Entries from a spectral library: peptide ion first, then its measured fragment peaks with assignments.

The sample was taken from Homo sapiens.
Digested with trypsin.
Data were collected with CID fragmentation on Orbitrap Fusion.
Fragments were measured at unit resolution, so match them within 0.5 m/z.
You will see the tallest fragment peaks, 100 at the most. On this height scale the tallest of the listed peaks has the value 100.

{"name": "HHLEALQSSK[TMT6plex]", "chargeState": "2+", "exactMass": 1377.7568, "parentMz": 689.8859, "mz_values": [247.92,251.06,258.11,275.03,343.31,370.18,371.09,376.27,388.16,432.36,463.19,473.12,497.11,499.07,515.25,517.10,533.30,534.21,537.50,542.35,543.86,550.28,552.84,558.19,559.21,560.15,564.28,570.74,588.26,590.67,592.15,597.25,612.24,617.07,619.49,621.38,623.80,624.67,629.24,629.98,630.77,632.63,635.65,639.62,641.15,646.58,647.45,649.52,652.87,658.09,661.11,662.08,663.14,665.47,666.24,667.19,669.81,671.05,671.78,672.41,673.47,675.09,677.48,678.36,680.91,683.66,695.61,701.43,704.41,726.01,732.40,741.48,751.30,769.42,789.00,791.45,797.77,798.82,818.29,827.76,829.31,862.57,867.49,882.75,898.37,916.44,918.57,947.43,955.98,957.30,973.60,991.46,1074.40,1104.58,1105.64,1131.24,1181.12,1203.35,1221.45,1251.66], "intensity_values": [5.0,7.5,14.9,40.1,4.1,21.6,4.3,11.0,3.5,4.8,26.8,3.1,4.1,3.0,6.5,15.2,7.3,4.8,4.2,3.0,3.9,27.6,5.3,5.4,8.0,4.1,6.8,4.4,14.6,3.0,3.1,4.7,7.4,4.3,16.3,99.2,8.3,4.4,5.2,3.3,8.1,7.9,3.0,5.7,3.2,4.3,21.1,11.6,3.3,3.7,9.5,3.0,13.6,7.5,4.5,3.1,6.5,4.9,11.0,51.8,11.5,6.8,10.0,39.6,79.8,13.0,6.0,21.8,3.8,3.4,11.1,8.7,5.7,6.9,4.3,25.4,3.1,3.4,7.2,4.9,17.6,41.3,4.3,5.5,6.1,11.1,5.9,3.3,4.2,8.0,4.3,48.6,4.0,100.0,12.8,3.8,5.8,3.3,8.0,5.6], "label": ["","","","b2","","b3-H2O","b3-H2O M+1","y1","b3","","y2","","","","","b4","y3-NH3","","","","","y3","","","","","","","b5","","","","","","","y9 2+","","","","","","","","","","","","","","","","","","","","","","","","","","","","y4","precursor-H2O 2+","","","b6","","","","","","","","y5","","","","","b7","y6","","","b8-H2O","b8","","","","","","y7","","y8","y8 M+1","","","","",""]}
Reliability: 99%

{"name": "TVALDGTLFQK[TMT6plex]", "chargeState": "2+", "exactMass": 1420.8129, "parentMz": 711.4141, "mz_values": [336.89,362.48,376.20,377.26,460.19,473.25,485.08,490.36,504.36,505.26,534.47,542.44,556.90,572.22,575.78,584.19,586.45,600.35,605.11,606.49,611.25,640.28,641.13,643.45,644.73,645.55,647.42,651.32,652.18,653.34,654.29,655.18,656.77,657.53,658.42,660.54,666.42,672.36,673.38,675.97,679.26,684.35,689.67,690.72,693.43,694.26,695.06,696.67,698.84,699.73,702.31,702.94,703.80,705.37,718.20,721.74,724.43,730.68,735.22,746.94,751.47,753.42,758.44,764.45,766.45,767.34,768.42,769.33,770.25,771.43,774.29,790.80,802.58,805.34,813.75,815.13,816.11,819.23,827.29,837.92,845.23,846.24,861.39,878.40,879.59,881.45,896.53,900.47,901.31,907.95,918.34,922.53,931.38,932.35,969.38,1002.85,1028.54,1037.44,1046.46,1267.62], "intensity_values": [28.7,14.4,69.6,10.8,12.2,20.1,15.0,42.6,75.4,14.2,9.5,11.3,12.8,11.7,31.9,10.0,11.3,10.9,14.5,18.9,36.3,11.2,10.8,15.1,10.1,13.8,17.7,79.6,25.6,18.5,25.5,19.2,32.0,13.8,9.9,23.1,23.5,33.8,23.4,15.4,11.1,54.5,30.0,25.9,27.9,14.7,15.7,54.4,13.9,19.0,100.0,35.0,12.1,23.9,12.6,17.2,40.0,27.6,9.6,9.5,12.5,35.1,11.3,21.7,11.7,22.0,14.8,17.8,13.6,22.9,11.2,24.5,17.5,15.5,11.2,14.2,21.5,18.2,11.0,12.4,16.9,10.9,29.8,10.2,14.2,19.2,10.6,16.4,10.6,9.7,29.3,11.5,14.3,24.7,12.5,10.3,10.5,16.8,32.0,10.8], "label": ["","","y1","y1 M+1","","","","","y2","y2 M+1","","","","","y8 2+","","","","","","y9 2+","b7-H2O","","","","","","y3","y3 M+1","","","","","","","","","","","","","","","","","","","","","","precursor-H2O 2+","","","","","","","","","","","b8-H2O","","y4","","","","","","b8","","","","","","","","","","","","","","","","","","","","","b9","y6","","","","","","y7","b10",""]}
Reliability: 99%